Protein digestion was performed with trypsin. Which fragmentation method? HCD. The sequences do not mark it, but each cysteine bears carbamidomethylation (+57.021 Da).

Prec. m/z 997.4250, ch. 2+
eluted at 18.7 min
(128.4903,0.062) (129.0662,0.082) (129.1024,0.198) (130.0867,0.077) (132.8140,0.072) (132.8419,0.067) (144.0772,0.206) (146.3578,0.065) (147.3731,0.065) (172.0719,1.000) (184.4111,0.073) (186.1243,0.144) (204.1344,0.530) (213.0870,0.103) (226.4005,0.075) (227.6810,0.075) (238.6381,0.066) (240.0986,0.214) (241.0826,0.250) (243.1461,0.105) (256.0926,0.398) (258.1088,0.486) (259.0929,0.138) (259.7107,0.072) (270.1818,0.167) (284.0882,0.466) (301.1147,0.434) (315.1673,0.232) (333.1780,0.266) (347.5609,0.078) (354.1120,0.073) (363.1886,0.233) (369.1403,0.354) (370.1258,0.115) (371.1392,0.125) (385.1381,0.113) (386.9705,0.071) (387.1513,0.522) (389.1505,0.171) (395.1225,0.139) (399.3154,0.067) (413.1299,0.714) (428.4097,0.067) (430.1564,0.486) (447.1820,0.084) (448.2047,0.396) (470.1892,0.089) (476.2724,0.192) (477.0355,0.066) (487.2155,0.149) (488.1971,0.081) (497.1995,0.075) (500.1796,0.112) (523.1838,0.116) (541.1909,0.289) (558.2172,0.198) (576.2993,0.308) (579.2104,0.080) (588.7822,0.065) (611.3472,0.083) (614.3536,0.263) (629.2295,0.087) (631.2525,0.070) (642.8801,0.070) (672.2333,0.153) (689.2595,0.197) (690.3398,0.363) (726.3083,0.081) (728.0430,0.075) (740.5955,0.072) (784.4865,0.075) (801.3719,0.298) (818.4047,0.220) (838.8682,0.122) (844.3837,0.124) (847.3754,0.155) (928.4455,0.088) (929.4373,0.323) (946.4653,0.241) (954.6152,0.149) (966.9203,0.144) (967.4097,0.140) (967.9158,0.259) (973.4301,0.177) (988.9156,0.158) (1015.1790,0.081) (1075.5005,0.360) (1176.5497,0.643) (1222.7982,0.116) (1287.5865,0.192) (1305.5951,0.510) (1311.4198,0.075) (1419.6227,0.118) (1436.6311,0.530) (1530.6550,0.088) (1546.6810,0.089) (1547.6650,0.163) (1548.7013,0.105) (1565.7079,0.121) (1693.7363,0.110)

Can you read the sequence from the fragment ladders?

The precursor's neutral mass is 1992.835 Da, given m/z 997.4250 and charge 2+.

The y series is read from the C-terminus and starts from water plus a proton (19.018):
y2 204.1344: +185.1166 = a gap that could be G + K
y3 333.1780: +129.0436 = E
y4 448.2047: +115.0267 = D
y5 576.2993: +128.0946 = K
y6 690.3398: +114.0405 = N
y7 818.4047: +128.0649 = Q
y8 946.4653: +128.0606 = Q
y9 1075.5005: +129.0352 = E
y10 1176.5497: +101.0492 = T
y11 1305.5951: +129.0454 = E
y12 1436.6311: +131.0360 = M
y14 1693.7363: +257.1052 = a gap that could be A + W, or E + Q
Step from the last y ion to MH+: 300.11 = a gap that could be H + Y, or N + W

Reading from the N-terminal end, the b series starts at a proton (1.007):
b? 172.0719: +171.0646 = a gap that could be G + N
b? 301.1147: +129.0428 = E
b? 430.1564: +129.0417 = E
b? 558.2172: +128.0608 = Q
b? 689.2595: +131.0423 = M

Sequence with mass gaps: <gap 171.0646>EEQMETEQQNKDE<gap 185.1166>.

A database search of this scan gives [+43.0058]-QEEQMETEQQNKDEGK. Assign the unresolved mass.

[+43.0058]-Q weighs 171.064, for the gap of 171.0646.
GK weighs 185.116, for the gap of 185.1166.
Peptide mass: 1992.833 Da (calculated).

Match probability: 99%
Ion assignments: {"y1-H2O": 129.1024, "y1-NH3": 130.0867, "a1": 144.0772, "b1": 172.0719, "y2-H2O": 186.1243, "y2": 204.1344, "int(EQ-H2O)": 240.0986, "int(EE-H2O)": 241.0826, "int(NK)": 243.1461, "int(EQ)": 258.1088, "int(EE)": 259.0929, "b2-NH3": 284.0882, "b2": 301.1147, "y3-H2O": 315.1673, "y3": 333.1780, "int(EEQ-H2O)": 369.1403, "int(EQM-H2O)": 371.1392, "int(EEQ)": 387.1513, "int(EQM)": 389.1505, "b3-NH3": 413.1299, "b3": 430.1564, "y4": 448.2047, "int(TEQQ)": 487.2155, "int(ETEQ)": 488.1971, "b4-NH3": 541.1909, "b4": 558.2172, "y5": 576.2993, "y10++": 588.7822, "b5-NH3": 672.2333, "b5": 689.2595, "y6": 690.3398, "y7-NH3": 801.3719, "y7": 818.4047, "y14-NH3++": 838.8682, "y14++": 847.3754, "y8-H2O": 928.4455, "y8-NH3": 929.4373, "y8": 946.4653, "precursor-NH3++": 988.9156, "y9": 1075.5005, "y10": 1176.5497, "y11-H2O": 1287.5865, "y11": 1305.5951, "y12-NH3": 1419.6227, "y12": 1436.6311, "y13-H2O": 1546.6810, "y13-NH3": 1547.6650, "y14": 1693.7363}